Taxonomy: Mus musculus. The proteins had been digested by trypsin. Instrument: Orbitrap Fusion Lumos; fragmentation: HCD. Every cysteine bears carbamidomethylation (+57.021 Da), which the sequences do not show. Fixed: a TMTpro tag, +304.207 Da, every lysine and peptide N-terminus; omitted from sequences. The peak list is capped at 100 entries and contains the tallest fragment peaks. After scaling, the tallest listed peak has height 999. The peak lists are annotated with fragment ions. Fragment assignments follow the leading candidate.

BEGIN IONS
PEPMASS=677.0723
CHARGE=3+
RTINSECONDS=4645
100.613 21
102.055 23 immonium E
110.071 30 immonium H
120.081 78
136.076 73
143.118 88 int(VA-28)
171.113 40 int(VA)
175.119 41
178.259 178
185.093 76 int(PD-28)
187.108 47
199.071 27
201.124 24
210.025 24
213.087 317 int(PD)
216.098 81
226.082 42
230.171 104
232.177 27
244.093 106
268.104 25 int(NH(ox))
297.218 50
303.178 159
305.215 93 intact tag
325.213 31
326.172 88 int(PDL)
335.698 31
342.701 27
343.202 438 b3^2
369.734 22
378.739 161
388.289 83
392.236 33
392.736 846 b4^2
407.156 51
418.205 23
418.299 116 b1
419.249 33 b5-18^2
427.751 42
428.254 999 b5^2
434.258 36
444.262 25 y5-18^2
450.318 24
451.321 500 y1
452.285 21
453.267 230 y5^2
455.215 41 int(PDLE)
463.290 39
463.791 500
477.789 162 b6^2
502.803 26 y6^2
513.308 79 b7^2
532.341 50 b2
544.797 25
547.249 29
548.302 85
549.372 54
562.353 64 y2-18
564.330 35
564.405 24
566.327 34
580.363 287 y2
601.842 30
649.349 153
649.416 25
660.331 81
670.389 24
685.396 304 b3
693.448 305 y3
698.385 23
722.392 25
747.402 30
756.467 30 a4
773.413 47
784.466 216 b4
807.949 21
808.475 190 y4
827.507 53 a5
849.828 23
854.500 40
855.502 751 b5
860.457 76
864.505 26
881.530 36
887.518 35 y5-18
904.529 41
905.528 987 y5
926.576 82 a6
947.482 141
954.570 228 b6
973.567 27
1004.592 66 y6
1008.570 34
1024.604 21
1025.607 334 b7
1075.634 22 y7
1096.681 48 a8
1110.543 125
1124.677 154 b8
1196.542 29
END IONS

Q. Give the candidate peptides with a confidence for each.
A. LNH(ox)VAVAVPDLEK
Confidence: 90%